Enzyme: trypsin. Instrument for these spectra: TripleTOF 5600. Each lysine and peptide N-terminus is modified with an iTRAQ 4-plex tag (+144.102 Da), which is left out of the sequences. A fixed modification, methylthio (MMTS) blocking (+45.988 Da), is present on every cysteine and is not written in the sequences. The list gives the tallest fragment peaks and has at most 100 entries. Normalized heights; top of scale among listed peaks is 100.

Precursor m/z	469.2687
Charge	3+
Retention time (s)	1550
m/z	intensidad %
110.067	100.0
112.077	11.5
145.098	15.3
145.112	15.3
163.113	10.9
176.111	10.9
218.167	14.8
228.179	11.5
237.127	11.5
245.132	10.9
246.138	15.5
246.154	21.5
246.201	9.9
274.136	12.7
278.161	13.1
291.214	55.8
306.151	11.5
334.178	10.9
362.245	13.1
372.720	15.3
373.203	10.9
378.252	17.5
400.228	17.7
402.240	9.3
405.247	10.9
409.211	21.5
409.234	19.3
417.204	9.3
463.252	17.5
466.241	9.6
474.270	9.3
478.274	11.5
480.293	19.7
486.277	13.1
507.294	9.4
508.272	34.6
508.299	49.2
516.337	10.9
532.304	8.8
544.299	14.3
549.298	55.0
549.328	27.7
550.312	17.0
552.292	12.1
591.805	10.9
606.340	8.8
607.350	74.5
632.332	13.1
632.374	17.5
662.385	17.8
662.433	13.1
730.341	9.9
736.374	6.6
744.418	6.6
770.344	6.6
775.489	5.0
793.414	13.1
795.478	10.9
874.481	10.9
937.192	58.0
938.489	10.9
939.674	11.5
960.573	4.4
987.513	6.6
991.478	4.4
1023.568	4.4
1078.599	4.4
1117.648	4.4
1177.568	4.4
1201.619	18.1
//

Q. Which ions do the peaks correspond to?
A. {"b1": 246.154, "y1": 291.214, "y2": 378.252, "y6(2+)": 400.228, "y3-18": 474.270, "a3": 480.293, "b3": 508.299, "b9-18(2+)": 549.298, "b4": 607.350, "y5": 662.385, "b5": 744.418}

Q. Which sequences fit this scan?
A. {"TYVVHLGNSK": "very strong, 98%"}

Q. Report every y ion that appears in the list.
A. y1, y2, y5 and y6.

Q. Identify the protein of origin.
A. At1g19710 (At1g19710, Q67Z55), residues 234 to 243; number of other genes with the same peptide: 7.

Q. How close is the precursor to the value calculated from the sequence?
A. The computed m/z is 469.2729; the error is therefore -9.0 ppm.